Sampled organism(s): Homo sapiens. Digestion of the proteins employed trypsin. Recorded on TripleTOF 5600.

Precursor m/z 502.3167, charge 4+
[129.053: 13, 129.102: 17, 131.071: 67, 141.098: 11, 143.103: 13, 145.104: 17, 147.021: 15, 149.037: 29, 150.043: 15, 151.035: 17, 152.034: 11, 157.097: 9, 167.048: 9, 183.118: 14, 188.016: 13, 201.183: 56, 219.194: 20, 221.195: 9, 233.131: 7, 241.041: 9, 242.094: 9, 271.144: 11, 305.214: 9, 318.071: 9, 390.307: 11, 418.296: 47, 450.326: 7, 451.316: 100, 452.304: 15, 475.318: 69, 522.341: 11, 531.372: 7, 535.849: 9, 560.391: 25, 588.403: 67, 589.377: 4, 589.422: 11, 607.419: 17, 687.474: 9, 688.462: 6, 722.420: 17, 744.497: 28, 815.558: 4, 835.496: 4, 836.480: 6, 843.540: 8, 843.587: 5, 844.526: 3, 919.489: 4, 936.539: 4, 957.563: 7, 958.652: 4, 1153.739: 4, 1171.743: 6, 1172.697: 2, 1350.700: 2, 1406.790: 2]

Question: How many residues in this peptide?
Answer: The peptide has 14 residues.

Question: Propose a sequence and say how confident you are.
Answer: [iTRAQ8plex]-LGLVGVNLTLDGVK[iTRAQ8plex]
Reliability: 0.99

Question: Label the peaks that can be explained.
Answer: 451.316: y1 | 475.318: b2 | 588.403: b3 | 418.296: b1 | 744.497: b5 | 607.419: y3 | 390.307: a1 | 687.474: b4 | 305.214: whole tag | 1171.743: b9 | 1153.739: b9-H2O